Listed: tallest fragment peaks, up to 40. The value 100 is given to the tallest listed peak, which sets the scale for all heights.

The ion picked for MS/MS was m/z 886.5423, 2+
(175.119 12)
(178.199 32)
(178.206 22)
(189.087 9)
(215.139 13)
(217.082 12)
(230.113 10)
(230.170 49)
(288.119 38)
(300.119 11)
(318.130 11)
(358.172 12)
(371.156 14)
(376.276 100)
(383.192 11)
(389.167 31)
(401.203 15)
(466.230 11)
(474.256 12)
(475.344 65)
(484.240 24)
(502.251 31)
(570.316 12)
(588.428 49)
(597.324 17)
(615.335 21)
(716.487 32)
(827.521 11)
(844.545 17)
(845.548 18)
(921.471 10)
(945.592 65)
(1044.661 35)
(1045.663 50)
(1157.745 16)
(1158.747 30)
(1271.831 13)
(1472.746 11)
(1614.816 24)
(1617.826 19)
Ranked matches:
- ITSEALLVTQQLVK(tmt) (99%)
Modifications: a TMT 6/10/11-plex tag on K14
Elemental formula: C77[13C]4H143N18[15N]O24
Error: +2.4 ppm
Bonds covered: 10 of 13
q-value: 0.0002
Protein match: Cullin-associated NEDD8-dissociated protein 1 (Cand1, Q6ZQ38)
Protein's organism: Mus musculus
Peak assignments:
(175.119 12) ?
(178.199 32) ?
(178.206 22) ?
(189.087 9) int(TS)
(215.139 13) b2
(217.082 12) int(SE)
(230.113 10) int(TQ)
(230.170 49) tag ion
(288.119 38) int(SEA)
(300.119 11) int(TSE-18)
(318.130 11) int(TSE)
(358.172 12) int(TQQ)
(371.156 14) ?
(376.276 100) y1
(383.192 11) ?
(389.167 31) int(TSEA)
(401.203 15) int(SEAL)
(466.230 11) ?
(474.256 12) a5
(475.344 65) y2
(484.240 24) b5-18
(502.251 31) b5
(570.316 12) ?
(588.428 49) y3
(597.324 17) b6-18
(615.335 21) b6
(716.487 32) y4
(827.521 11) y5-17
(844.545 17) y5
(845.548 18) y5 13C
(921.471 10) ?
(945.592 65) y6
(1044.661 35) y7
(1045.663 50) ?
(1157.745 16) y8
(1158.747 30) ?
(1271.831 13) ?
(1472.746 11) ?
(1614.816 24) ?
(1617.826 19) ?

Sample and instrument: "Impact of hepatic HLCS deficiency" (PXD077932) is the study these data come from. The sample was taken from Mus musculus. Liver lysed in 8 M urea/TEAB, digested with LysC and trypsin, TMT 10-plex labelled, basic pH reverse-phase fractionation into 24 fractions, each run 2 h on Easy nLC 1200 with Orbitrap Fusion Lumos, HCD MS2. Protease for the digest: trypsin. Acquisition: HCD on Orbitrap Fusion Lumos.